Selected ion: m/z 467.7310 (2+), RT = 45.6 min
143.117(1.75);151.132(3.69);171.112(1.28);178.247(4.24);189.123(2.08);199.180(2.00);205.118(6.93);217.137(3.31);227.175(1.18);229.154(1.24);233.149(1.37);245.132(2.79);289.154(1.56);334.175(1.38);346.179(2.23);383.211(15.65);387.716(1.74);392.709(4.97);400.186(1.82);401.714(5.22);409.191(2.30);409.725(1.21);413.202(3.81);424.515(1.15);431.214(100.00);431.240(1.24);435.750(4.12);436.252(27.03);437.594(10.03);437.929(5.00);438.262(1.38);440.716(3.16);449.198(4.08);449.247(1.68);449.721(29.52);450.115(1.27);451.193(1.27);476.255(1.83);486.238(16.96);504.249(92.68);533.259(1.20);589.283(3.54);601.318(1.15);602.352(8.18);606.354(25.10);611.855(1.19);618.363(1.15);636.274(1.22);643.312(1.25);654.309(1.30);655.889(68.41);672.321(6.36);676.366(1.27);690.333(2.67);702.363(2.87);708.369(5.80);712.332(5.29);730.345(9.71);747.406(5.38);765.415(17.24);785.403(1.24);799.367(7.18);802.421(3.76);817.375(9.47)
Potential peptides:
1) MLTGTPESV (confidence 99%)
Modified residues: none | Calculated monoisotopic mass: 933.4477 Da | Precursor error: -0.3 ppm | Cleavages seen: 5 of 8 | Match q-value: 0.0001 | Species: Homo sapiens
Fragment ions: 205.12 y(2) | 217.14 a(2) | 245.13 b(2) | 346.18 b(3) | 413.20 y(4)-H2O | 431.21 y(4) | 476.26 a(5) | 486.24 b(5)-H2O | 504.25 b(5) | 589.28 y(6) | 672.32 y(7)-H2O | 690.33 y(7) | 712.33 b(7)-H2O | 730.35 b(7) | 785.40 y(8)-H2O | 799.37 b(8)-H2O | 817.38 b(8)
Apparently also in the isolation window: GLYGKVEGL, 2+, precursor 468.26. Ions: 171.11 b(2) | 189.12 y(2) | 334.18 b(3) | 602.35 y(6) | 618.36 b(6) | 747.41 b(7) | 765.42 y(7)

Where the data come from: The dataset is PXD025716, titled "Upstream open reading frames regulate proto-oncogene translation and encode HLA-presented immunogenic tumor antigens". This sample is of Homo sapiens origin. Experimental condition: material: CD34-enriched hematopoietic progenitor cells from mobilized blood; clinical group: benign (no hematological malignancy); extract: HLA class I peptides (W6/32 immunoaffinity); method: nano-LC-MS/MS, Orbitrap Fusion Lumos, CID, positive. Peptides analyzed as is, no protease digest. Which fragmentation method? CID.